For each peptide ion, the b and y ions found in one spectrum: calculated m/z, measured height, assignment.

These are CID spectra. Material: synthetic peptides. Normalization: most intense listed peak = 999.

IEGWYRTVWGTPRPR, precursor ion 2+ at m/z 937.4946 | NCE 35
```text
272.172 -> 38 <y2+>
300.155 -> 10 <b3+>
428.273 -> 2 <y3+>
435.241 -> 1 <y7++>
453.727 -> 2 <b7++>
484.775 -> 8 <y8++>
486.235 -> 20 <b4+>
503.261 -> 4 <b8++>
525.326 -> 73 <y4+>
535.299 -> 10 <y9++>
596.301 -> 9 <b9++>
613.349 -> 25 <y10++>
626.373 -> 18 <y5+>
649.298 -> 25 <b5+>
675.336 -> 10 <b11++>
683.395 -> 36 <y6+>
694.881 -> 35 <y11++>
723.862 -> 4 <b12++>
787.921 -> 120 <y12++>
801.912 -> 143 <b13++>
805.399 -> 132 <b6+>
816.431 -> 999 <y13++>
850.439 -> 880 <b14++>
869.474 -> 70 <y7+>
880.953 -> 53 <y14++>
906.447 -> 896 <b7+>
968.542 -> 54 <y8+>
1005.515 -> 63 <b8+>
1069.590 -> 87 <y9+>
1191.595 -> 96 <b9+>
1225.691 -> 4 <y10+>
1248.616 -> 51 <b10+>
1349.664 -> 116 <b11+>
1388.755 -> 3 <y11+>
1446.716 -> 12 <b12+>
1574.834 -> 1 <y12+>
1602.818 -> 72 <b13+>
1699.870 -> 17 <b14+>
```

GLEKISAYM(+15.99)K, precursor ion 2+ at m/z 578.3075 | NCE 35
```text
171.113 -> 35 <b2+>
271.171 -> 2 <b5++>
294.148 -> 102 <y2+>
300.155 -> 69 <b3+>
308.144 -> 1 <y5++>
314.687 -> 1 <b6++>
350.205 -> 2 <b7++>
364.686 -> 6 <y6++>
428.250 -> 291 <b4+>
428.733 -> 291 <y7++>
431.737 -> 15 <b8++>
457.212 -> 133 <y3+>
493.255 -> 326 <y8++>
505.255 -> 24 <b9++>
528.249 -> 216 <y4+>
541.334 -> 496 <b5+>
549.797 -> 47 <y9++>
615.281 -> 999 <y5+>
628.366 -> 125 <b6+>
699.404 -> 113 <b7+>
728.365 -> 922 <y6+>
856.460 -> 294 <y7+>
862.467 -> 224 <b8+>
985.502 -> 126 <y8+>
1009.502 -> 178 <b9+>
```

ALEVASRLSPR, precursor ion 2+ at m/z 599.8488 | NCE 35
```text
175.119 -> 48 <y1+>
185.128 -> 108 <b2+>
272.172 -> 120 <y2+>
314.171 -> 160 <b3+>
358.214 -> 23 <y6++>
359.204 -> 130 <y3+>
364.208 -> 4 <b7++>
393.733 -> 32 <y7++>
413.239 -> 67 <b4+>
420.751 -> 7 <b8++>
443.267 -> 999 <y8++>
464.267 -> 4 <b9++>
472.288 -> 251 <y4+>
484.277 -> 32 <b5+>
507.788 -> 127 <y9++>
512.793 -> 22 <b10++>
564.330 -> 59 <y10++>
571.309 -> 121 <b6+>
628.389 -> 13 <y5+>
715.421 -> 44 <y6+>
727.410 -> 200 <b7+>
786.458 -> 63 <y7+>
840.494 -> 99 <b8+>
885.526 -> 32 <y8+>
927.526 -> 329 <b9+>
1014.569 -> 23 <y9+>
1024.579 -> 74 <b10+>
```

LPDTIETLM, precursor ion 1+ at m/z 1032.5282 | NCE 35
```text
326.171 -> 51 <b3+>
364.190 -> 5 <y3+>
427.219 -> 144 <b4+>
493.233 -> 37 <y4+>
540.303 -> 231 <b5+>
606.317 -> 29 <y5+>
669.345 -> 334 <b6+>
707.364 -> 36 <y6+>
770.393 -> 607 <b7+>
822.391 -> 11 <y7+>
883.477 -> 999 <b8+>
919.444 -> 49 <y8+>
```